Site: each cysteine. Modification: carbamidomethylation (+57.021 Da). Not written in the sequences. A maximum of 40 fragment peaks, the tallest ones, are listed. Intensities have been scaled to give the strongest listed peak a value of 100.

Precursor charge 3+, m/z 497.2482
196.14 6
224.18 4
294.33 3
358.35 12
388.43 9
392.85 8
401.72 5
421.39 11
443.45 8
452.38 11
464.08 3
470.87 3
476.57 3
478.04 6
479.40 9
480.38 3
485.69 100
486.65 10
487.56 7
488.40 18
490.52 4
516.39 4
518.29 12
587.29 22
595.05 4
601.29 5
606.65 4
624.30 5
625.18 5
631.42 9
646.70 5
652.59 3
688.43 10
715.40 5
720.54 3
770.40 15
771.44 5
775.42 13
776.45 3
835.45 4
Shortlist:
* VCDLVQSGIDQGAK	0.90
Elemental formula: C61H104N18O23S
Theoretical neutral mass: 1488.7242 Da
Error: -1.0 ppm
Cleavages seen: 6 of 13
Order not fixed by the main ion series: V1-L4, D10-K14
Fragment annotation:
| m/z | ion |
|---|---|
| 518.29 | y5 |
| 631.42 | y6 |
| 688.43 | y7 |
| 775.42 | y8 |
| 388.43 | y8 2+ |
| 452.38 | y9 2+ |
| 488.40 | b4 |
| 587.29 | b5 |
| 715.40 | b6 |
| 358.35 | b6 2+ |
| 401.72 | b7 2+ |
| 392.85 | b7-H2O 2+ |
| 421.39 | b8-H2O 2+ |
| 776.45 | y8 M+1 |

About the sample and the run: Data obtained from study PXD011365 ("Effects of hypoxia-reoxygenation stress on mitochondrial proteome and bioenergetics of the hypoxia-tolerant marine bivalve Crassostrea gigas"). The sample originates from Magallana gigas. Sample details: material: gill mitochondria; extract: phosphoprotein-enriched mitochondrial proteins. The proteins had been digested by trypsin. Fragment m/z values are accurate only to about 0.5.